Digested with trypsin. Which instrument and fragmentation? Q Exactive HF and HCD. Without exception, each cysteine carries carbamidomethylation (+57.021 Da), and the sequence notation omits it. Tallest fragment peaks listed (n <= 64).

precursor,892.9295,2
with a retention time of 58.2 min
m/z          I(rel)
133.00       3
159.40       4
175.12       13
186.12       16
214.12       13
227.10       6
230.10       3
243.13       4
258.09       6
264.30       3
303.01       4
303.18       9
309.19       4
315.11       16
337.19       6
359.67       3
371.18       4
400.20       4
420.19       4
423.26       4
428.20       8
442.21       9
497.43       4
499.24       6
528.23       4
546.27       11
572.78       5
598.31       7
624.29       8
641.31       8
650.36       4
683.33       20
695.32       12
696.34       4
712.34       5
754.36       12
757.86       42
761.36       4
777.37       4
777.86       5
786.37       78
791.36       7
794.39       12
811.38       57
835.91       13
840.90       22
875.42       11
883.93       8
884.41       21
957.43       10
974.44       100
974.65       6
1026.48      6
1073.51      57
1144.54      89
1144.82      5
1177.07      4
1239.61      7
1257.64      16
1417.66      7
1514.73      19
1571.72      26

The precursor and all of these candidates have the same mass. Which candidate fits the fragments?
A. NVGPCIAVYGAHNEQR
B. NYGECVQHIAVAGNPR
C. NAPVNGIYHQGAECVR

A, peptide NVGPCIAVYGAHNEQR. Matched b and y fragment ions: 21 for A, 3 for B and 2 for C.

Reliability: confident
Peak annotations: 175.12 is y(1), 186.12 is a(2), 214.12 is b(2), 230.10 is internal-PC-CO, 258.09 is internal-PC, 303.18 is y(2), 315.11 is internal-GPC, 428.20 is internal-GPCI, 442.21 is internal-PCIA, 546.27 is y(4), 572.78 is y(10)²⁺, 624.29 is b(6)-NH3, 641.31 is b(6), 683.33 is y(5), 695.32 is b(7)-NH3, 712.34 is b(7), 754.36 is y(6), 757.86 is y(13)²⁺, 777.37 is y(14)-H2O²⁺, 777.86 is y(14)-NH3²⁺, 786.37 is y(14)²⁺, 794.39 is b(8)-NH3, 811.38 is y(7), 835.91 is y(15)²⁺, 883.93 is parent-H2O²⁺, 884.41 is parent-NH3²⁺, 957.43 is b(9)-NH3, 974.44 is y(8), 1073.51 is y(9), 1144.54 is y(10), 1239.61 is b(12), 1257.64 is y(11), 1417.66 is y(12), 1514.73 is y(13), 1571.72 is y(14)